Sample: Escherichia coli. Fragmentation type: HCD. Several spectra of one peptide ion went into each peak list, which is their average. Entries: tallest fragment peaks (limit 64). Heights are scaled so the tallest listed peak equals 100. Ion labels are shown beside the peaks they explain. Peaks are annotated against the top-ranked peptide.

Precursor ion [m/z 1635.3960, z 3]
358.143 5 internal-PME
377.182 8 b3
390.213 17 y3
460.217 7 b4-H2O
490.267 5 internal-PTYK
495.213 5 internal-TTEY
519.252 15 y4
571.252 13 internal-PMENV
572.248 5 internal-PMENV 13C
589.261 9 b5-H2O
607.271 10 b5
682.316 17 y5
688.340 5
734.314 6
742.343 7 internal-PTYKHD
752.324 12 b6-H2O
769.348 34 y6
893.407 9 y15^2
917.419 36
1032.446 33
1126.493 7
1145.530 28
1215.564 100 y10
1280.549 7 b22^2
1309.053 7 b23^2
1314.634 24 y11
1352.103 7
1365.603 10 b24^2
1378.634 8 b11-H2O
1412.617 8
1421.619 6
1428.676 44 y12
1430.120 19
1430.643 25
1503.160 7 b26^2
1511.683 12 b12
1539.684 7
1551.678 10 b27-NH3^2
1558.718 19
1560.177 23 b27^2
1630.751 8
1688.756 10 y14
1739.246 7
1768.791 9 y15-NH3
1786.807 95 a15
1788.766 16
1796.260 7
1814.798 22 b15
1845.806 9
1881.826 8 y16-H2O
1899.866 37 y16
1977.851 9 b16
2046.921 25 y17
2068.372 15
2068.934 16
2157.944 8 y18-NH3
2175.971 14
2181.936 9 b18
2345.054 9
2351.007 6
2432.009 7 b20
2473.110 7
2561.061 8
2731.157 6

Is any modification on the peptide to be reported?
No, nothing to report.

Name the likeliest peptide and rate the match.
1. FQTTEYPTYKHDTSDYGFSYGAGLQFNPMENVALDFSYEQSR 0.99

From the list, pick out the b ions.
b3, b5, b12, b15, b16, b18, b20, b22, b23, b24, b26 and b27.